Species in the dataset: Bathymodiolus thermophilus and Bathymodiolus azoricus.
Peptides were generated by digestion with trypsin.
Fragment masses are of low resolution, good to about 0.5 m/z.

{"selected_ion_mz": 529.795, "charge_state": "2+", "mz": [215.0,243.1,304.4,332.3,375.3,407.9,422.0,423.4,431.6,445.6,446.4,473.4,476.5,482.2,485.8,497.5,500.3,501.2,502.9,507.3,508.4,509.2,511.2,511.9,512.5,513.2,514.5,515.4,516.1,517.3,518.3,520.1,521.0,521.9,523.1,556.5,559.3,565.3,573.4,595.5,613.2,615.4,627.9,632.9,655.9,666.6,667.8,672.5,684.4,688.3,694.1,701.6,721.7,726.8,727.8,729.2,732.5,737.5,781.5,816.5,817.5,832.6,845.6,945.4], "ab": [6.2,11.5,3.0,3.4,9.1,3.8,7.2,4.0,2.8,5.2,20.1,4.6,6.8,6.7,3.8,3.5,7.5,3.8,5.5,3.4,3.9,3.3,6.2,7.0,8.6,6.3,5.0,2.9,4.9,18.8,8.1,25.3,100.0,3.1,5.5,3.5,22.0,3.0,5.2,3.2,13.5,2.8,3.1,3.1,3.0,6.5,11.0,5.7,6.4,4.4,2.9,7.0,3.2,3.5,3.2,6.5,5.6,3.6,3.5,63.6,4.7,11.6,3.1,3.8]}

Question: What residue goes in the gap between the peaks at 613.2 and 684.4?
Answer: The gap equals 71.2 and corresponds to alanine (A), which has a residue mass of 71.0.

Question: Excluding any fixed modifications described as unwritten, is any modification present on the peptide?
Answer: Negative.

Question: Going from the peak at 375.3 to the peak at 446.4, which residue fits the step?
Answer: The match is alanine (A): gap 71.1, residue mass 71.0.

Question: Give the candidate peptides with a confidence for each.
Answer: IESGLIAAER (confidence 0.99)

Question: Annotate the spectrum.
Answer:
375.3  y3 +AER
446.4  y4 +A
559.3  y5 +I
672.5  y6 +L
816.5  y8 +SG
945.4  y9 +E
243.1  b2 +IE
500.3  b5 +SGL
613.2  b6 +I
684.4  b7 +A
482.2  b5-H2O
521.0  precursor-H2O 2+
817.5  y8 13C

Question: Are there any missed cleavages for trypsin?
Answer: Missed cleavages: none.

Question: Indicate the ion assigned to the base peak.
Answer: mz=521.0; ion=precursor-H2O 2+; description=the whole peptide after loss of water